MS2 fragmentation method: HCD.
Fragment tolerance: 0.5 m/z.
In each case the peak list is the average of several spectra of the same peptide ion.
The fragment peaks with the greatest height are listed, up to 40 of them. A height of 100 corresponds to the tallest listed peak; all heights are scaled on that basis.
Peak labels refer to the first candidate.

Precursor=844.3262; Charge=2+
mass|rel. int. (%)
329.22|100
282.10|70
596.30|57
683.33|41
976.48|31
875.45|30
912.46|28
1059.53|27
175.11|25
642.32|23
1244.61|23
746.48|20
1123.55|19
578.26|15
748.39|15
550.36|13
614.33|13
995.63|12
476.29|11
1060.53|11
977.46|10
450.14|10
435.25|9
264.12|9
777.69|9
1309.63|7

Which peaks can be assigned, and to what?
175.11: y_1 +R; 329.22: y_3 +PG; 476.29: y_4 +M[Oxidation]; 875.45: y_8; 976.48: y_9 +T; 1123.55: y_10 +M[Oxidation]; 642.32: y_6-18; 282.10: b_3-98; 614.33: b_6-98; 977.46: y_9 iso1

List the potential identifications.
S[Phospho]PDGQM[Oxidation]TQSPSM[Oxidation]PGR (near certain)

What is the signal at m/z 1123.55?
m/z 1123.55, ion y_10, the last 10 residues (MTQSPSMPGR), charge 1+.

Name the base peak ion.
The identity of the m/z 329.22 peak is y_3: the last 3 residues (PGR), charge 1+.